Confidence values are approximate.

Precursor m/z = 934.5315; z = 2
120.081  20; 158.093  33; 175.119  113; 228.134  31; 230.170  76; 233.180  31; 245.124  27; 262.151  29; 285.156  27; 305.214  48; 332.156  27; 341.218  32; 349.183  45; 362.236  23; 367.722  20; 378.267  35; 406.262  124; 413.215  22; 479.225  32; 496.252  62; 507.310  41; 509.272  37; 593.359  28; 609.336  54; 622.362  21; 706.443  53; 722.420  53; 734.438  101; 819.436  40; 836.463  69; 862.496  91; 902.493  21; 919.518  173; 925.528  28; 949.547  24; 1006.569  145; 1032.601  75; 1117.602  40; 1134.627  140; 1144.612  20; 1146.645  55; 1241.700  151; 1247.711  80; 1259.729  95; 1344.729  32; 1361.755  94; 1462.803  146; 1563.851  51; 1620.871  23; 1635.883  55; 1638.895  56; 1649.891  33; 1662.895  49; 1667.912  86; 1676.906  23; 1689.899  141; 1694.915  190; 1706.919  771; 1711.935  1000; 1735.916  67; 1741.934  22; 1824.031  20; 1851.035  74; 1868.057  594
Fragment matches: [(175.12, "y1 +R"), (262.15, "y2 +S"), (349.18, "y3 +S"), (496.25, "y4 +F"), (609.34, "y5 +L"), (722.42, "y6 +L"), (836.46, "y7 +N"), (949.55, "y8 +I"), (1006.57, "y9 +G"), (1134.63, "y10 +Q"), (1247.71, "y11 +I"), (1361.76, "y12 +N"), (1462.80, "y13 +T"), (406.26, "b1 +(tmtpro)-T"), (507.31, "b2 +T"), (734.44, "b4 +NI"), (862.50, "b5 +Q"), (919.52, "b6 +G"), (1032.60, "b7 +I"), (1146.65, "b8 +N"), (1259.73, "b9 +L"), (158.09, "y1-NH3"), (245.12, "y2-NH3"), (332.16, "y3-NH3"), (479.23, "y4-NH3"), (819.44, "y7-NH3"), (1117.60, "y10-NH3"), (1344.73, "y12-NH3"), (902.49, "b6-NH3"), (1676.91, "b13-NH3"), (378.27, "a1"), (593.36, "a3"), (706.44, "a4"), (925.53, "precursor-H2O²⁺"), (1868.06, "precursor"), (285.16, "internal-GIN"), (341.22, "internal-INL"), (413.22, "internal-NIQG"), (120.08, "immonium F"), (305.21, "cleaved tag")]
Peptide: (tmtpro)-TTNIQGINLLFSSR - confident, 99%
Molecular formula: C76[13C]7H139N21[15N]2O25; Precursor error: -0.2 ppm; Share of listed intensity explained: 49%; Bonds covered: 13 of 13; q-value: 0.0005; Measured neutral mass: 1867.048 Da; Order taken from the database: none

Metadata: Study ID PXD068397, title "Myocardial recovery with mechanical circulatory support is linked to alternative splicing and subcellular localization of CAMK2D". The sample analysed here came from Homo sapiens. The sample was digested using trypsin. Instrument: Q Exactive HF-X. Note that fragments of known charge are reported as if singly charged.